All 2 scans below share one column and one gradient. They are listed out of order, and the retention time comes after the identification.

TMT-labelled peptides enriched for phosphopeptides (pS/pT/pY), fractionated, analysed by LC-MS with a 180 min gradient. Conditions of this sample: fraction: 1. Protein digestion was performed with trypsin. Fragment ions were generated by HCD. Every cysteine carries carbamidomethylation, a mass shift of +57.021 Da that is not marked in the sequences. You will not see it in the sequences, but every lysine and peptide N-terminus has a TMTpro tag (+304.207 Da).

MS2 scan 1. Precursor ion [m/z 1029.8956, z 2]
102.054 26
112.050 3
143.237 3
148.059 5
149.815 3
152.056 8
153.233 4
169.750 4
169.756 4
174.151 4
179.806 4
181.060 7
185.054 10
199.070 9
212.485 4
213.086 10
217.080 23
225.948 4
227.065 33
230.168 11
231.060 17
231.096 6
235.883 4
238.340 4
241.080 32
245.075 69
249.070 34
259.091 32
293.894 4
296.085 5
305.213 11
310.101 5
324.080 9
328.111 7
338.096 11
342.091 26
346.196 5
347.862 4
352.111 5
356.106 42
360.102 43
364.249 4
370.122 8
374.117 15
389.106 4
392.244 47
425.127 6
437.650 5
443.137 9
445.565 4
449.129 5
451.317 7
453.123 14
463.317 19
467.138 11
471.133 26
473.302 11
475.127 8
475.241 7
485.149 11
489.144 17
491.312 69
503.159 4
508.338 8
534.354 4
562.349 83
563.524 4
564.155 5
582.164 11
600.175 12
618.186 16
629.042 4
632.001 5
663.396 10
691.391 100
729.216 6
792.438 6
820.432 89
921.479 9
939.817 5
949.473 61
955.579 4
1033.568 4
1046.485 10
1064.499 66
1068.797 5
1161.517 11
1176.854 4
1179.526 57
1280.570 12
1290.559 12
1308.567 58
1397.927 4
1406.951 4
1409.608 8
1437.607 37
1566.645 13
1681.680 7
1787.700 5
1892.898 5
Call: SVAEEEDDEEEDEDD
Conf.: near certain
Alternative assignments: none in contention
Interpreted peaks: imm. E at 102.054, internal ED-CO at 217.080, internal ED-H2O at 227.065, y2-H2O at 231.060, internal EE-CO at 231.096, internal EE-H2O at 241.080, internal ED at 245.075, y2 at 249.070, internal EE at 259.091, intact tag at 305.213, internal EED-H2O at 356.106, y3-H2O at 360.102, a1 at 364.249, internal EED at 374.117, b1 at 392.244, a2 at 463.317, b2-H2O at 473.302, y4-H2O at 475.127, internal EEDD at 489.144, b2 at 491.312, internal EEED at 503.159, a3 at 534.354, b3 at 562.349, a4 at 663.396, b4 at 691.391, a5 at 792.438, b5 at 820.432, a6 at 921.479, b6 at 949.473, b7-H2O at 1046.485, b7 at 1064.499, b8-H2O at 1161.517, b8 at 1179.526, a9 at 1280.570, b9-H2O at 1290.559, b9 at 1308.567, a10 at 1409.608, b10 at 1437.607, b11 at 1566.645, b12 at 1681.680
RT (min): 48.8

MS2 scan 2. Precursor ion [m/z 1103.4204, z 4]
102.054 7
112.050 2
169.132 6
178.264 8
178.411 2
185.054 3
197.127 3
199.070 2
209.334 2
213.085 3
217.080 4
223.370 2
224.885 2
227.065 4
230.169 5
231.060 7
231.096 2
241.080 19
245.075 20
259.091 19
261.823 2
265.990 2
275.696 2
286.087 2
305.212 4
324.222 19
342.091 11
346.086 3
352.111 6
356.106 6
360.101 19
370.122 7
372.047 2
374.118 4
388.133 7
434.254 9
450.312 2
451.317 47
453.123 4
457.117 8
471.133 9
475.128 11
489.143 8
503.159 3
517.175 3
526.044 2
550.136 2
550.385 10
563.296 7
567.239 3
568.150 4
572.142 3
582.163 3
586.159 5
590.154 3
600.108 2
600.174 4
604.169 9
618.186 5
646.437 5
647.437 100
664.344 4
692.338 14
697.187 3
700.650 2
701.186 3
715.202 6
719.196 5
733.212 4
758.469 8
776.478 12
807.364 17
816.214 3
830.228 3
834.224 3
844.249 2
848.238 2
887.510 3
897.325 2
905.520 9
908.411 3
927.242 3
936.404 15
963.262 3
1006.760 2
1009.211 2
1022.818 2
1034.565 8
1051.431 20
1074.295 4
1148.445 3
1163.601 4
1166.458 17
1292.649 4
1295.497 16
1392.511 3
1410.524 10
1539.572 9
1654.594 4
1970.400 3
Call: EEEDEDDEDEDDEEEDDEDDDEEEEEEEPVK
Conf.: near certain
Alternative assignments: none in contention
Interpreted peaks: imm. E at 102.054, internal PV-CO at 169.132, internal PV at 197.127, internal ED-CO at 217.080, internal ED-H2O at 227.065, internal DD at 231.060, internal EE-CO at 231.096, internal EE-H2O at 241.080, internal ED at 245.075, internal EE at 259.091, y2(2+) at 275.696, intact tag at 305.212, y3(2+) at 324.222, internal DED-H2O at 342.091, internal DDD at 346.086, internal EED-H2O at 356.106, internal DED at 360.101, internal EEE-H2O at 370.122, internal EED at 374.118, internal EEE at 388.133, b1 at 434.254, y1 at 451.317, internal DEDD at 475.128, internal EDED at 489.143, internal EEDE at 503.159, internal EEEE at 517.175, y2 at 550.385, b2 at 563.296, y3 at 647.437, a3 at 664.344, b3 at 692.338, y4-H2O at 758.469, y4 at 776.478, b4 at 807.364, y5-H2O at 887.510, y5 at 905.520, a5 at 908.411, b5 at 936.404, y6 at 1034.565, b6 at 1051.431, b7-H2O at 1148.445, y7 at 1163.601, b7 at 1166.458, y8 at 1292.649, b8 at 1295.497, b9-H2O at 1392.511, b9 at 1410.524, b10 at 1539.572, b11 at 1654.594
RT (min): 70.2